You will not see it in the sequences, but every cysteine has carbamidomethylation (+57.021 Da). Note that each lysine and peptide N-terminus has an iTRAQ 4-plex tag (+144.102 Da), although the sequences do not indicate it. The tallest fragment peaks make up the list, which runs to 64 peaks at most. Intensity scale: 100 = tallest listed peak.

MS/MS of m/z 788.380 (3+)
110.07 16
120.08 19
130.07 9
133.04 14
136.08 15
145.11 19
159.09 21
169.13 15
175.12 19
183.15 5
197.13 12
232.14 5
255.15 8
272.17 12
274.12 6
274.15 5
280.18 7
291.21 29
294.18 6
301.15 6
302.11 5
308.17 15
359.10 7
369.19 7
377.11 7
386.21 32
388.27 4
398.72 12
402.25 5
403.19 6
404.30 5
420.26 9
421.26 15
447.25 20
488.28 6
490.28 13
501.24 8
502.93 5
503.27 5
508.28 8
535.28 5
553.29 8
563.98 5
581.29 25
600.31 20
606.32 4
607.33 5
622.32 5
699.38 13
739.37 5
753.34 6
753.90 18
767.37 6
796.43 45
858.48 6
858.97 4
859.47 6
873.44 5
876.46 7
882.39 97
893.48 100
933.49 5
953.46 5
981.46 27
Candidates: {"YLCWDVLCTDPPVVDNPR": "99%"}
Mods: only the fixed ones
Calculated mass: 2362.1208 Da
Cleavages seen: 14 of 17
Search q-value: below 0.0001
Taxon: Mus musculus
Residues whose order the peaks leave open: L7-D10
Identified fragments: y1 (175.12), y2 (272.17), y3 (386.21), y4 (501.24), y5 (600.31), y6 (699.38), y7 (796.43), y7^2 (398.72), y8 (893.48), y8^2 (447.25), b1 (308.17), b2 (421.26), b3 (581.29), b4 (767.37), b5 (882.39), b6 (981.46), y2-NH3 (255.15), y3-NH3 (369.19), y8-NH3 (876.46), a1 (280.18), a3 (553.29), a4 (739.37), a6 (953.46), internal PV-CO (169.13), internal PV (197.13), internal LC (274.12), internal PPV (294.18), internal WD (302.11), internal CTD-H2O (359.10), internal CTD (377.11), internal PPVVD (508.28), internal PPVVDN (622.32), immonium C(cam) (133.04), immonium Y (136.08), immonium W (159.09), whole tag (145.11)

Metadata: Sample origin: Mus musculus. Recorded for this sample: material: sperm; itraq mix: Cmtm4 knockout and wild type. Enzyme used for proteolysis: trypsin. Instrument used: Q Exactive.